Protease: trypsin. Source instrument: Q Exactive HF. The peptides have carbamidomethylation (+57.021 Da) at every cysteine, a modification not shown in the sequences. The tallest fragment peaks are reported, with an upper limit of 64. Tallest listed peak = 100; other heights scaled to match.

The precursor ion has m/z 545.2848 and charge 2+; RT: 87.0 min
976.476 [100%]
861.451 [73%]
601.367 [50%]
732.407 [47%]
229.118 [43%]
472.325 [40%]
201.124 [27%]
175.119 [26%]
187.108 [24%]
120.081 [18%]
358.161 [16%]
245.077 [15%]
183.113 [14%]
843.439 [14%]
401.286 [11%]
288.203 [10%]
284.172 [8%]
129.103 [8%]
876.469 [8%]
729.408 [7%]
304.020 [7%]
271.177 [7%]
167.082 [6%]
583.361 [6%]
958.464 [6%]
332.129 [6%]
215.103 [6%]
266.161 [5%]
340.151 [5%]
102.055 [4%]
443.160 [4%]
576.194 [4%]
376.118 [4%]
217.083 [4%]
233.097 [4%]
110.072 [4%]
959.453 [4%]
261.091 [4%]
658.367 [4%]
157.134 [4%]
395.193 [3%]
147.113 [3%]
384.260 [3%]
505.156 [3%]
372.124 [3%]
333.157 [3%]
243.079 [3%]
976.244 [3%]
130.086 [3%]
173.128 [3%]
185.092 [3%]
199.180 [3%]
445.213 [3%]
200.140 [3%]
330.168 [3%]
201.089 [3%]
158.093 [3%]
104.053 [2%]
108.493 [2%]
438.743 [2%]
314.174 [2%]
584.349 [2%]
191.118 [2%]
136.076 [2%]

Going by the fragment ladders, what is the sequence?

Neutral mass 1088.555 Da (precursor m/z 545.2848, 2+).

y ladder, starting at 19.018 for water plus a proton, read from the C-terminus:
y1 175.119: +156.101 = R
y2 288.203: +113.084 = L/I
y3 401.286: +113.083 = L/I
y4 472.325: +71.039 = A
y5 601.367: +129.042 = E
y6 732.407: +131.040 = M
y7 861.451: +129.044 = E
y8 976.476: +115.025 = D
How far from the last y ion to MH+? 113.09 = L/I

b series (read from the N-terminus; start 1.007, a proton):
b2 229.118: +228.111 = a gap consistent with D + L/I, or E + V, or M + P
b3 358.161: +129.043 = E

We match the spectrum to IDEMEALIR, calculated mass 1088.554 Da. The ladders do not distinguish L from I.

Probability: 0.99
Fragment matches: y8 = 976.476; y7 = 861.451; y5 = 601.367; y6 = 732.407; b2 = 229.118; y4 = 472.325; a2 = 201.124; y1 = 175.119; b3 = 358.161; int(DE) = 245.077; y7-H2O = 843.439; y3 = 401.286; y2 = 288.203; y2-NH3 = 271.177; y5-H2O = 583.361; y8-H2O = 958.464; int(MEA) = 332.129; b3-H2O = 340.151; E immonium = 102.055; int(DEM) = 376.118; int(DE-CO) = 217.083; int(EM-CO) = 233.097; y8-NH3 = 959.453; int(EM) = 261.091; y3-NH3 = 384.260; int(DEME) = 505.156; int(EM-H2O) = 243.079; int(MEAL) = 445.213; a3 = 330.168; int(EA) = 201.089; y1-NH3 = 158.093; M immonium = 104.053